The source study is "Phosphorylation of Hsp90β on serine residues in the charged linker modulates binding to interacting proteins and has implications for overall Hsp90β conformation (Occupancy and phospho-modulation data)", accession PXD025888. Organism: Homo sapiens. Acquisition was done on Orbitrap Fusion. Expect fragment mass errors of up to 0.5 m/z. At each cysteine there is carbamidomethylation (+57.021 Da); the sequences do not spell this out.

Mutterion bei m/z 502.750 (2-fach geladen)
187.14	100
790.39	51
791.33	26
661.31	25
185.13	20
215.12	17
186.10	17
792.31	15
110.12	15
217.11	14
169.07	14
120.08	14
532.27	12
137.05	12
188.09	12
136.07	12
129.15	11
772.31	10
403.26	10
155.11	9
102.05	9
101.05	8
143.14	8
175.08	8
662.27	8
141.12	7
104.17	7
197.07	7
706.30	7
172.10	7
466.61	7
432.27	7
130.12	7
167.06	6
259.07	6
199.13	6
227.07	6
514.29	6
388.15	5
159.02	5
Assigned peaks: y1 (185.13), y3 (403.26), y4 (532.27), y5 (661.31), y6 (790.39), b2 (215.12), y1-H2O (167.06), y4-H2O (514.29), y6-H2O (772.31), b2-H2O (197.07), a2 (187.14), imm(F) (120.08), y5 isotope (662.27), y6 isotope (791.33)
Best match: TLEEEFAR(+10)
Chance of being right: 0.99
Theoretical neutral mass: 1003.4850 Da | Organism: Homo sapiens | Precursor neutral mass: 1003.485 Da